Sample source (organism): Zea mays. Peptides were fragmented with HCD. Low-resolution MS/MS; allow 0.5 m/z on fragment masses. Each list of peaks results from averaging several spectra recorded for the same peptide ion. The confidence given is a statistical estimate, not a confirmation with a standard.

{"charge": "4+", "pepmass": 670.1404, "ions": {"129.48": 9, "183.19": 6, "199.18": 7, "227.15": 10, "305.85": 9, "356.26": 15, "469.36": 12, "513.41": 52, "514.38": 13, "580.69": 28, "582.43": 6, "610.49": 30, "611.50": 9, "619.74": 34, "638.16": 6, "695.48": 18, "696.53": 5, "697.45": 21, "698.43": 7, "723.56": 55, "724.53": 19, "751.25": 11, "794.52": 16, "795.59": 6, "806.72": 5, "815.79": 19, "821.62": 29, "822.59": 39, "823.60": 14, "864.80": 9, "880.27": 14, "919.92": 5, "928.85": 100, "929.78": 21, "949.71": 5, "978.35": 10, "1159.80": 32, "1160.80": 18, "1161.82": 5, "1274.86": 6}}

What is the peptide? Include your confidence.
RAAVDPIVPEELLDPLKPVRGPPAK, 0.99

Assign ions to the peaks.
b6^2+ (305.85); y5 (469.36); b5 (513.41); b5 13C (514.38); a6 (582.43); b6 (610.49); b6 13C (611.50); y17^3+ or b17^3+ (619.74); y12^2+ (638.16); a7 (695.48); b7 (723.56); y7 (724.53); y14^2+ or b14-18^2+ (751.25); y15-18^2+ (806.72); y15^2+ (815.79); y8 (821.62); b8 (822.59); b8 13C (823.60); y16^2+ (880.27); y17^2+ (928.85); y9 (949.71); y18^2+ (978.35); y11 (1159.80); y11 13C (1160.80); y12 (1274.86)